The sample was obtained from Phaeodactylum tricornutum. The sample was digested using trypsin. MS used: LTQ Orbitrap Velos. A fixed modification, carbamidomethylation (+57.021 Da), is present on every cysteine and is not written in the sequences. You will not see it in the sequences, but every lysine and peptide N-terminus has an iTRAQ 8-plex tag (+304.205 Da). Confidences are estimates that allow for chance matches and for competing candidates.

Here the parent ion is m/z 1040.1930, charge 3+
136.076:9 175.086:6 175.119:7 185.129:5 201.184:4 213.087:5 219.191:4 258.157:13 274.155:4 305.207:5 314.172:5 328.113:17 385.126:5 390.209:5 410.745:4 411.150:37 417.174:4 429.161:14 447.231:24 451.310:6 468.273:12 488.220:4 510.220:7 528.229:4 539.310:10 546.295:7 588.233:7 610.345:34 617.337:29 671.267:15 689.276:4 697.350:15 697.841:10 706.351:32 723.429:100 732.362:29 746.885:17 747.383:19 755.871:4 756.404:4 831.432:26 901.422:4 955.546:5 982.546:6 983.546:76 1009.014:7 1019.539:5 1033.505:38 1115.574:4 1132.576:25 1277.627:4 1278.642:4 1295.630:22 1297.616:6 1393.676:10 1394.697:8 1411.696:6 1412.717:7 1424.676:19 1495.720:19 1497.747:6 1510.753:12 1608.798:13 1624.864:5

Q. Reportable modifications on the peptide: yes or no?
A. Yes, report oxidation on W17.

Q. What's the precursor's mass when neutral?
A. 3117.557 Da = 3 × (m/z − 1.00728).

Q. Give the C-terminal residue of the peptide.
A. R = arginine.

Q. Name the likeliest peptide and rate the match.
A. YAALPYPDDTVLAEYVW[Oxidation]VDAVGNTR, 90%

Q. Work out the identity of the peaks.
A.
ion	m/z
b_4	723.429
b_6	983.546
y_9	1033.505
b_3	610.345
y_6	617.337
y_7	732.362
y_8	831.432
y_10	1132.576
y_4	447.231
y_11	1295.630
y_12	1424.676
y_13	1495.720
internal PDD	328.113
internal PDDT	429.161
y_2-H2O	258.157
y_14	1608.798
b_11	1510.753
b_1	468.273
b_10-H2O	1393.676
b_2	539.310
imm(Y)	136.076
y_1	175.119
y_5	546.295
b_10	1411.696
internal AL	185.129
y_3	390.209
internal PD	213.087
internal LAE	314.172
internal W[Oxidation]VD	417.174
internal PYPDDT	689.276
internal PDDTV	528.229
y_11-H2O	1277.627

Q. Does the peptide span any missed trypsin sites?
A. Zero missed sites.

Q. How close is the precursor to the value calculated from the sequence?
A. The m/z calculates to 1040.1940, so the error is -1.0 ppm.